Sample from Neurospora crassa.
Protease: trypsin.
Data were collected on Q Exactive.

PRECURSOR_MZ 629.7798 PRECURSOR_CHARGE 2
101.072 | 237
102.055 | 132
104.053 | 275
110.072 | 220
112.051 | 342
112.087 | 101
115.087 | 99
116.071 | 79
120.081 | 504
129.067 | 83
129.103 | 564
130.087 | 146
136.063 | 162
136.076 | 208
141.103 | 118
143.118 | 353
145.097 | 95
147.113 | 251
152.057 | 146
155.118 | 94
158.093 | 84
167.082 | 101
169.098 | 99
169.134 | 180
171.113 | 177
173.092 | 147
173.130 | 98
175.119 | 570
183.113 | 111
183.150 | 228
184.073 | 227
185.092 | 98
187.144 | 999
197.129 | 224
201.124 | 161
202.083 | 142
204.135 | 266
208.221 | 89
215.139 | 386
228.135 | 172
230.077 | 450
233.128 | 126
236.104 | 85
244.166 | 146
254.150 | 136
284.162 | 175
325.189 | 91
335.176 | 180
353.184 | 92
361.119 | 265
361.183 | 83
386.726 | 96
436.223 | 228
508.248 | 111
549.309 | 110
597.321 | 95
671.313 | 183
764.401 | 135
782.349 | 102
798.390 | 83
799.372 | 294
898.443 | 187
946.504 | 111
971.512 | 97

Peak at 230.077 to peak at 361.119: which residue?
It works out to 131.042, which fits methionine (M) (residue mass 131.040).

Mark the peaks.
101.072 = Q immonium, 102.055 = E immonium, 104.053 = M immonium, 112.087 = R-NH3 immonium, 120.081 = F immonium, 136.076 = Y immonium, 158.093 = y1-NH3, 175.119 = y1, 202.083 = a2, 230.077 = b2, 361.119 = b3, 361.183 = y3, 508.248 = y4, 671.313 = y5, 782.349 = y6-NH3, 799.372 = y6, 898.443 = y7

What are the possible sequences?
1) NDMVQYFGER, probability 99%

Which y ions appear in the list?
y1, y3, y4, y5, y6 and y7.

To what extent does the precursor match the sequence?
Calculated m/z: 629.7797; error: +0.2 ppm.

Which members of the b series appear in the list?
b2 and b3.

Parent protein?
5-methyltetrahydropteroyltriglutamate--homocysteine S-methyltransferase (met-8, Q1K5P6), residues 498 to 507.